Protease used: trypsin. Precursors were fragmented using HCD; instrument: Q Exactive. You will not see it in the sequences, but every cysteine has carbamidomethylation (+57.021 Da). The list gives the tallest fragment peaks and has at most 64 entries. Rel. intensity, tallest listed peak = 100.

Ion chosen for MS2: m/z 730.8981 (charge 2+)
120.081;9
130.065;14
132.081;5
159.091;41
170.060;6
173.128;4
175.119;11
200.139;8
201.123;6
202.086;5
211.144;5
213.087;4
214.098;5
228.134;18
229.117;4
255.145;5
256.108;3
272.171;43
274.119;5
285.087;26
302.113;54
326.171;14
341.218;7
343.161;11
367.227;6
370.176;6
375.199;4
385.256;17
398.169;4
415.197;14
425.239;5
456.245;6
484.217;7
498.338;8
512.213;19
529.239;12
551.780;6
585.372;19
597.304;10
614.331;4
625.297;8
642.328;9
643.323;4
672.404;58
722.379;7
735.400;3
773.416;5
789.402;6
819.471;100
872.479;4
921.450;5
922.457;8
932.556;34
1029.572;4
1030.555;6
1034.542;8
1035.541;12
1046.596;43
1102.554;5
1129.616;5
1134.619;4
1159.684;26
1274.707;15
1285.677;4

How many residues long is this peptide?
Number of residues: 12.

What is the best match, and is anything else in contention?
WDLNLFSSLLPR (prob. 99%)

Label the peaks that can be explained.
120.08 -> immonium F; 159.09 -> immonium W; 173.13 -> SL-CO internal; 175.12 -> y1; 200.14 -> LN-CO internal; 201.12 -> SL internal; 211.14 -> LP internal; 228.13 -> LN internal; 229.12 -> DL internal; 255.15 -> y2-NH3; 272.17 -> y2; 274.12 -> a2; 302.11 -> b2; 341.22 -> LNL internal; 343.16 -> DLN internal; 375.20 -> NLF internal; 385.26 -> y3; 415.20 -> b3; 456.25 -> DLNL internal; 498.34 -> y4; 512.21 -> b4-NH3; 529.24 -> b4; 585.37 -> y5; 614.33 -> a5; 625.30 -> b5-NH3; 642.33 -> b5; 672.40 -> y6; 722.38 -> precursor-NH3 2+; 819.47 -> y7; 932.56 -> y8; 1029.57 -> y9-NH3; 1046.60 -> y9; 1159.68 -> y10; 1274.71 -> y11